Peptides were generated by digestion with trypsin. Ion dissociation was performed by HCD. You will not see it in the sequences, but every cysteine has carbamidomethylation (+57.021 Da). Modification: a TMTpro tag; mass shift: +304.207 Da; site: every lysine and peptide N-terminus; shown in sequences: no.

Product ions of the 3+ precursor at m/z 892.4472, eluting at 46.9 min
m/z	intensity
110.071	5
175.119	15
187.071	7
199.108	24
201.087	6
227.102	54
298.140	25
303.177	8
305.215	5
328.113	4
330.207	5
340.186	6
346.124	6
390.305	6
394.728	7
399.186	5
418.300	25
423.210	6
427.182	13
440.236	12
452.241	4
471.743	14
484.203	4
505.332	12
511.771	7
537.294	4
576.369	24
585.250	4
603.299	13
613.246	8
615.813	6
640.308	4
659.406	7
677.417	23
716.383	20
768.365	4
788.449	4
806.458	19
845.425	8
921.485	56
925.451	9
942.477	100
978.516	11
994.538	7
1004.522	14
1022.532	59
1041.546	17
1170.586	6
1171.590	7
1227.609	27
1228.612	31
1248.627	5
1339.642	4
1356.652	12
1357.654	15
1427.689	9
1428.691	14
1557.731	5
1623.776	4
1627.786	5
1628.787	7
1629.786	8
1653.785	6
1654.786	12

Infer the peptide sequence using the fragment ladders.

Converting the precursor at m/z 892.4472 (3+) to neutral mass gives 2674.320 Da.

The y ions, taken from the C-terminus, build up from water plus a proton (19.018):
y1 175.119: +156.101 = R
y2 303.177: +128.058 = Q
y3 440.236: +137.059 = H
y4 603.299: +163.063 = Y
y5 716.383: +113.084 = L/I
y6 845.425: +129.042 = E
y7 942.477: +97.052 = P
y8 1041.546: +99.069 = V
y9 1170.586: +129.040 = E
y10 1227.609: +57.023 = G
y11 1356.652: +129.043 = E
y12 1427.689: +71.037 = A
y14 1653.785: +226.096 = a gap that may be E + P (this step gives no order)
From the last y ion to the intact peptide (MH+): 1021.54 = a gap that this step does not resolve

Beginning at a proton (1.007), read the b ions from the N-terminus:
b1 418.300: +417.293 = L/I with the terminal +304.21
b2 505.332: +87.032 = S
b3 576.369: +71.037 = A
b4 677.417: +101.048 = T
b5 806.458: +129.041 = E
b6 921.485: +115.027 = D
b7 1022.532: +101.047 = T
b9 1248.627: +226.095 = a gap that may be E + P (this step gives no order)

The steps fix LSATEDT{226.095}AEGEVPELYHQR, where a mass stands for residues that they leave open. Leu and Ile weigh the same, so both are written L.

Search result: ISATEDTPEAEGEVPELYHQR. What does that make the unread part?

226.095 Da is PE, whose residues add up to 226.095.
Peptide mass: 2674.305 Da (calculated).

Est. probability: 99%
Fragment ions:
- immonium H, 110.07
- y1, 175.12
- int(EG), 187.07
- int(TP), 199.11
- int(EA), 201.09
- int(PE), 227.10
- int(PEA), 298.14
- y2, 303.18
- whole tag, 305.22
- int(TED-H2O), 328.11
- int(PEL), 340.19
- int(TED), 346.12
- a1, 390.31
- int(TPEA), 399.19
- b1, 418.30
- int(PEAE), 427.18
- y3, 440.24
- y7++, 471.74
- int(PEAEG), 484.20
- b2, 505.33
- b3, 576.37
- y4, 603.30
- int(PEAEGE), 613.25
- int(PELYH), 640.31
- b4-H2O, 659.41
- b4, 677.42
- y5, 716.38
- int(PELYHQ), 768.37
- b5-H2O, 788.45
- b5, 806.46
- y6, 845.43
- b6, 921.49
- y7-NH3, 925.45
- y7, 942.48
- a7, 994.54
- b7-H2O, 1004.52
- b7, 1022.53
- y8, 1041.55
- y9, 1170.59
- y9 M+1, 1171.59
- y10, 1227.61
- y10 M+1, 1228.61
- b9, 1248.63
- y11, 1356.65
- y11 M+1, 1357.65
- y12, 1427.69
- y12 M+1, 1428.69
- y14, 1653.79